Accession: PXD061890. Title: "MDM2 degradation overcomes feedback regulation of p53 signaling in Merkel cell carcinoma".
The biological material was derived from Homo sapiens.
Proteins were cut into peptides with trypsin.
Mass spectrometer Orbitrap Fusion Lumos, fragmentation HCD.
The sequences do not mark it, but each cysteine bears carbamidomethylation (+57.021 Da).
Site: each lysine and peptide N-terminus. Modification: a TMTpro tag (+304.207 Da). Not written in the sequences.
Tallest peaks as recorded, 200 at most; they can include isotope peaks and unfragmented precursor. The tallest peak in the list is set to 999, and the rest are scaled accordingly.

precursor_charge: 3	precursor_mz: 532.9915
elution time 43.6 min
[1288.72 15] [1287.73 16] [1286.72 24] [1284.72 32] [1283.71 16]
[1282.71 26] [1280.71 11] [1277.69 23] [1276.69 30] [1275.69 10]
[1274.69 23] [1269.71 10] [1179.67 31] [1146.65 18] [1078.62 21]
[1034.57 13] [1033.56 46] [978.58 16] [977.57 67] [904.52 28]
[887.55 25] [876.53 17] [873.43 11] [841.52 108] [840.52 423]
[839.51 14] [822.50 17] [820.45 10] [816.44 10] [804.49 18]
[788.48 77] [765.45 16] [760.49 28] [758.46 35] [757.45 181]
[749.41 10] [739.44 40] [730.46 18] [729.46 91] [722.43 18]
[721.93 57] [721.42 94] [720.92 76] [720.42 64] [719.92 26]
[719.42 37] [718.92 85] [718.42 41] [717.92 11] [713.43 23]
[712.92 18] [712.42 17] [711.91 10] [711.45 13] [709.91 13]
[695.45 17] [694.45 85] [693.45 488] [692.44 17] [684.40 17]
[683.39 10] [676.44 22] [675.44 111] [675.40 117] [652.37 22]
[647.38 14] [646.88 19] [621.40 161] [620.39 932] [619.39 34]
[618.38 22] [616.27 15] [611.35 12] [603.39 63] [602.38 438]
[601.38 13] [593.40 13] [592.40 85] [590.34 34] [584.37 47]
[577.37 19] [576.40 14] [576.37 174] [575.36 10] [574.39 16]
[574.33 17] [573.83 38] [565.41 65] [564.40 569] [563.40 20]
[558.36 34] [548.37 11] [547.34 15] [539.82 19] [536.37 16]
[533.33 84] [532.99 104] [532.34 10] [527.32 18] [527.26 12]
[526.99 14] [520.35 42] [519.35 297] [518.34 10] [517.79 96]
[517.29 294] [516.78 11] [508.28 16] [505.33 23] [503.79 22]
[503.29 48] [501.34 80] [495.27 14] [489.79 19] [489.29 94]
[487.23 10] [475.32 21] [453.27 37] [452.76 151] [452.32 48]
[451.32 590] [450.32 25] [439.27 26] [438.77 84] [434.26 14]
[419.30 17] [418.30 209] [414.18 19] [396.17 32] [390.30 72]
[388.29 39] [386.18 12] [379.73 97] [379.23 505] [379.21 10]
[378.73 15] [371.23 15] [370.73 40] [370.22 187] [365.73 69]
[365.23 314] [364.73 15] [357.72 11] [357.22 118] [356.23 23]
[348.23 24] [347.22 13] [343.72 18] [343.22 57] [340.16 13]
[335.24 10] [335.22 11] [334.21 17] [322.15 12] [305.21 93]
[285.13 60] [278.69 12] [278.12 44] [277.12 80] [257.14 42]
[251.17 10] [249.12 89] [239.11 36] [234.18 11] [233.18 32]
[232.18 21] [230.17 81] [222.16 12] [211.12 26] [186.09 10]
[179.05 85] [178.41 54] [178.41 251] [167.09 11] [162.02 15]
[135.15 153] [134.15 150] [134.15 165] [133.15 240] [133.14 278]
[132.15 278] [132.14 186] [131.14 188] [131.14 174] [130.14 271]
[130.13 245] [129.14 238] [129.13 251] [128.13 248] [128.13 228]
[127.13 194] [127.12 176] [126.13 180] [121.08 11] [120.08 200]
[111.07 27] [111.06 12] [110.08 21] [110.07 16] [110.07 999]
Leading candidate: ITTHFELK
Confidence in the match: almost certain
Explained intensity: 79% | Backbone bonds with an ion: 7 of 7 | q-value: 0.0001 | Protein: GTP:AMP phosphotransferase AK3, mitochondrial (AK3, Q9UIJ7) | Protein positions: 27-34 | Taxon: Homo sapiens | Neutral mass: 1595.953 Da | Order taken from the database: none
Peak identities: 451.32 is y1, 564.40 is y2, 693.45 is y3, 840.52 is y4, 977.57 is y5, 489.29 is y5^2, 1078.62 is y6, 539.82 is y6^2, 1179.67 is y7, 590.34 is y7^2, 418.30 is b1, 519.35 is b2, 620.39 is b3, 757.45 is b4, 379.23 is b4^2, 904.52 is b5, 452.76 is b5^2, 1033.56 is b6, 517.29 is b6^2, 1146.65 is b7, 573.83 is b7^2, 675.44 is y3-18, 822.50 is y4-18, 501.34 is b2-18, 602.38 is b3-18, 739.44 is b4-18, 370.22 is b4-18^2, 508.28 is b6-18^2, 390.30 is a1, 592.40 is a3, 729.46 is a4, 876.53 is a5, 526.99 is parent-18^3, 532.99 is parent^3, 211.12 is int(TH-28), 239.11 is int(TH), 249.12 is int(FE-28), 257.14 is int(HF-28), 277.12 is int(FE), 285.13 is int(HF), 322.15 is int(TTH-18), 340.16 is int(TTH), 386.18 is int(THF), 396.17 is int(HFE-18), 414.18 is int(HFE), 487.23 is int(TTHF), 527.26 is int(HFEL), 110.07 is H immonium, 120.08 is F immonium, 305.21 is tag ion, 126.13 is tag reporter, 127.12 is tag reporter, 127.13 is tag reporter, 128.13 is tag reporter, 128.13 is tag reporter, 129.13 is tag reporter, 129.14 is tag reporter, 130.13 is tag reporter, 130.14 is tag reporter, 131.14 is tag reporter, 131.14 is tag reporter, 132.14 is tag reporter, 132.15 is tag reporter, 133.14 is tag reporter, 133.15 is tag reporter, 134.15 is tag reporter, 134.15 is tag reporter, 135.15 is tag reporter, 121.08 is F immonium M+1, 370.73 is b4-18^2 M+1, 371.23 is b4-18^2 M+2, 379.73 is b4^2 M+1, 419.30 is b1 M+1, 452.32 is y1 M+1, 453.27 is b5^2 M+1, 489.79 is y5^2 M+1, 517.79 is b6^2 M+1, 520.35 is b2 M+1, 527.32 is parent-18^3 M+1, 533.33 is parent^3 M+1, 565.41 is y2 M+1, 574.33 is b7^2 M+1, 593.40 is a3 M+1, 603.39 is b3-18 M+1, 621.40 is b3 M+1, 676.44 is y3-18 M+1, 694.45 is y3 M+1, 695.45 is y3 M+2, 730.46 is a4 M+1, 758.46 is b4 M+1, 841.52 is y4 M+1, 978.58 is y5 M+1, 1034.57 is b6 M+1